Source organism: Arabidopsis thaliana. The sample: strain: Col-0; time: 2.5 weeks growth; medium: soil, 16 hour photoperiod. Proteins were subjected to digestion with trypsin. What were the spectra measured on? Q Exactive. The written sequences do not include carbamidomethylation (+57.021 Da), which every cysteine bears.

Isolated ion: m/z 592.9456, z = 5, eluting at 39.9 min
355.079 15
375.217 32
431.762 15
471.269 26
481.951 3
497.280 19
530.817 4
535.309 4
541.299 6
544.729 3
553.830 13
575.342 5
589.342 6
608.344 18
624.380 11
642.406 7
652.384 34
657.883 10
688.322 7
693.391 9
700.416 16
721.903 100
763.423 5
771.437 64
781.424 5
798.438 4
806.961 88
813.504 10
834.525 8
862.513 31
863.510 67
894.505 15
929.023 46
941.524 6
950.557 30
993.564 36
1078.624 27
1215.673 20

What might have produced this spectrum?
LEPTRPSIPIMLAVGAVHQHLIQNGLR (probable)

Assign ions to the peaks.
parent-H2O^5 at 589.342, y10++ at 608.344, int. PTRPSI at 652.384, y11++ at 657.883, y12++ at 693.391, y6 at 700.416, y13++ at 721.903, b7-H2O at 763.423, y14++ at 771.437, b7 at 781.424, y15-NH3++ at 798.438, y15++ at 806.961, y7 at 813.504, y16++ at 863.510, b8 at 894.505, y17++ at 929.023, y8 at 950.557, y9 at 1078.624, y10 at 1215.673

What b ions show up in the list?
b7 and b8.